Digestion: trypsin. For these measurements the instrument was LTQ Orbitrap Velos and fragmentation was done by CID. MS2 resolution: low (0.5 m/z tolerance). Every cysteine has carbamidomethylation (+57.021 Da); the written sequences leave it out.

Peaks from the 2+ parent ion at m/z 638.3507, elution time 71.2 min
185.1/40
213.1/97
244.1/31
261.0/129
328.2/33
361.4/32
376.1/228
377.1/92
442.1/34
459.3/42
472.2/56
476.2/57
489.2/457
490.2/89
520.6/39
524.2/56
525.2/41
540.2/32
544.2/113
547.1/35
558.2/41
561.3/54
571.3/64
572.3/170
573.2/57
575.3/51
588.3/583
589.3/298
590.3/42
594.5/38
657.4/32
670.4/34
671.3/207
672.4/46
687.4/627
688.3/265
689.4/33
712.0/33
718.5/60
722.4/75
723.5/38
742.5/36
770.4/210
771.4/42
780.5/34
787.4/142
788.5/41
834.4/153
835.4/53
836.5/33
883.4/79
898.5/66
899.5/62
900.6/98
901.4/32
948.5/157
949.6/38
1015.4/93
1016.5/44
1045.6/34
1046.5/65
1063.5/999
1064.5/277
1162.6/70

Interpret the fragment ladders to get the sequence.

The precursor at m/z 638.3507 with charge 2+ has a neutral mass of 1274.687 Da.

y ions read from the C-terminal end; the starting point is water plus a proton (19.018):
y2 261.0: +242.0 = a gap (could be E + L/I, or K/Q + N, in either order)
y3 376.1: +115.1 = D
y4 489.2: +113.1 = L/I
y5 588.3: +99.1 = V
y6 687.4: +99.1 = V
y7 834.4: +147.0 = F
y8 948.5: +114.1 = N
y9 1063.5: +115.0 = D
y10 1162.6: +99.1 = V
MH+ exceeds the last y ion by 113.1, corresponding to L/I

b ladder as read from the N-terminus, with a proton (1.007) as the base:
b2 213.1: +212.1 = a gap (could be D + P, or L/I + V, in either order)
b3 328.2: +115.1 = D
b4 442.1: +113.9 = N
b(n) 787.4: +345.3 = an unassigned stretch
b(n) 900.6: +113.2 = L/I
b(n) 1015.4: +114.8 = D
What is left from the last b ion to MH+ less water: 242.3 = a gap (could be E + L/I, or K/Q + N, in either order)

Reading, N- to C-terminus: LVDNFVVLD(242.0 Da) (unresolved stretches are given as masses). I and L are not distinguished.

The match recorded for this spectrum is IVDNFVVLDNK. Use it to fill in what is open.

- NK: calculated 242.138, observed 242.0
Total: 1274.687 Da calculated, 1274.687 Da from the precursor.

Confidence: 99%
Fragment matches:
a2	185.1
b2	213.1
y2-NH3	244.1
y2	261.0
b3	328.2
y3	376.1
b4	442.1
y4-NH3	472.2
y4	489.2
y4 13C	490.2
b5-NH3	572.3
b5-NH3 13C	573.2
y5	588.3
b6-NH3	671.3
b6-NH3 13C	672.4
y6	687.4
b7-NH3	770.4
b7-NH3 13C	771.4
b7	787.4
b7 13C	788.5
y7	834.4
y7 13C	835.4
b8-NH3	883.4
b8	900.6
b8 13C	901.4
y8	948.5
y8 13C	949.6
b9	1015.4
b9 13C	1016.5
y9-NH3	1046.5
y9	1063.5
y9 13C	1064.5
y10	1162.6